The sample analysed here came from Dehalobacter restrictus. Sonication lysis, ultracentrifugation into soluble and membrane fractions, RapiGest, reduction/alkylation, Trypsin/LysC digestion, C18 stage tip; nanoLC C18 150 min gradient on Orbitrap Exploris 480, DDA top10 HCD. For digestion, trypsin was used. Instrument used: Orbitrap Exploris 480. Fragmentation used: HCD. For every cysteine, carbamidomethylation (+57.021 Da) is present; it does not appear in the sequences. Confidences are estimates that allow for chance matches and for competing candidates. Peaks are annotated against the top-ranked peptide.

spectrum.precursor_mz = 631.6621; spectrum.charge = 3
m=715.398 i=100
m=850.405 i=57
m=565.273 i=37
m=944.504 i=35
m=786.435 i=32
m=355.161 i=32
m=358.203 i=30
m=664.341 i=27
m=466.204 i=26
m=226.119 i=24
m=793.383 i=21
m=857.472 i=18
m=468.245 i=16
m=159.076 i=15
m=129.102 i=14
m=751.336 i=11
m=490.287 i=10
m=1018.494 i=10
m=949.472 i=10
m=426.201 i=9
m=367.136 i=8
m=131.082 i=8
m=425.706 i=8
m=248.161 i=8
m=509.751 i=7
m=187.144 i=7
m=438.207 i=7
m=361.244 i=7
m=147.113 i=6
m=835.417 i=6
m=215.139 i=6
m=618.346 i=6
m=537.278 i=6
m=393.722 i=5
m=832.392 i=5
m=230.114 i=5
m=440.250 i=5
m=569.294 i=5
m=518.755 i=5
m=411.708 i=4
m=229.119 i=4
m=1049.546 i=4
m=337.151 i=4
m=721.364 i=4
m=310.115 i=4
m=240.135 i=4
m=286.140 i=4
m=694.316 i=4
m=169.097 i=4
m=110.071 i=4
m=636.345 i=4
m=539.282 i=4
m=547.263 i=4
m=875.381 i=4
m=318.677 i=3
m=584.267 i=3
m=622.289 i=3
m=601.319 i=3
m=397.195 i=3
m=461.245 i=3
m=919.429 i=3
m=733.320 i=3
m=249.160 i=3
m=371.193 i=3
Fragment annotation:
y1 147.11
y2 248.16
y3 361.24
y4 490.29
y5 618.35
y6 715.40
y6^2+ 358.20
y7 786.44
y7^2+ 393.72
y8 857.47
y9 944.50
b3 310.12
b4 367.14
b5 466.20
b6 565.27
b7 664.34
b8 793.38
b8^2+ 397.20
b9 850.41
b9^2+ 425.71
b10 949.47
b11^2+ 518.76
y1-18 129.10
y5-17 601.32
b6-18 547.26
b9-18 832.39
b11-18 1018.49
b11-18^2+ 509.75
a5 438.21
a6 537.28
a7 636.35
int SA-28 131.08
int SA 159.08
int AP 169.10
int IT-28 187.14
int IT 215.14
int PQ 226.12
int VE 229.12
int SAA 230.11
int AAP 240.14
int VEG 286.14
int PQE-18 337.15
int PQE 355.16
int QEI 371.19
int APQE 426.20
int PQEI 468.25
int PQEIT 569.29
Imm-H 110.07
Candidates:
1. GDHGVVVEGVSAAPQEITK - very strong
Modifications: none; Formula: C81H133N23O29; Theoretical neutral mass: 1891.9640 Da; Error: +0.3 ppm; Share of listed intensity explained: 91%; Backbone bonds with an ion: 16 of 18; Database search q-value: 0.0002; Protein: Nicotinate-nucleotide--dimethylbenzimidazole phosphoribosyltransferase (cobT, A0A857DIK5); Residues the ladder does not order: G1-H3